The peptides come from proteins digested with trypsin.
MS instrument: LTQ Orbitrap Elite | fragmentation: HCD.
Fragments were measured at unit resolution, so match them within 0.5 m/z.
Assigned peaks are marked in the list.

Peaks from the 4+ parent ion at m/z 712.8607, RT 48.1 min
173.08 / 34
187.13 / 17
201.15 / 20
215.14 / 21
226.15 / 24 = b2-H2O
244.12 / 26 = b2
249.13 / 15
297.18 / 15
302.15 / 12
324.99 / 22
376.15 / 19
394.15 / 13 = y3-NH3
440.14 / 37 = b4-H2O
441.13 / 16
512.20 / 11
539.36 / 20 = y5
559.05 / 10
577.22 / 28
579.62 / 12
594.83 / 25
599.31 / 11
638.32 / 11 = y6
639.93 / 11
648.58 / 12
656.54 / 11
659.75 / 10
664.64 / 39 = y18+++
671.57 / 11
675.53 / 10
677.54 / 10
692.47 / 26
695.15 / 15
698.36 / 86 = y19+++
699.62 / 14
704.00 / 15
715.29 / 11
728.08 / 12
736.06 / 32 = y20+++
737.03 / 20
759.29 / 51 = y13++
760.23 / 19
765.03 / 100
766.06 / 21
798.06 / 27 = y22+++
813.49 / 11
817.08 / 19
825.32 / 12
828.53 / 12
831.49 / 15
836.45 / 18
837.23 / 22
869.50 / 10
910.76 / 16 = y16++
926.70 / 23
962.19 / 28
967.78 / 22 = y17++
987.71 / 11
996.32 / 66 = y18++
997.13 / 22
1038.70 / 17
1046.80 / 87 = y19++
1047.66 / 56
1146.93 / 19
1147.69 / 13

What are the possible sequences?
#1 ENVDVSITGNSTNPTRFQHLVAGTYK | 99%

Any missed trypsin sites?
1 left uncut: after R16.

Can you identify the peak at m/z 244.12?
The ion b2 accounts for m/z 244.12: the first 2 residues (EN), charge 1+.

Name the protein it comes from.
GGGtGRT protein (Ccel_0323, B8I5P3, Ruminiclostridium cellulolyticum), residues 218 to 243.

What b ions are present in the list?
b2.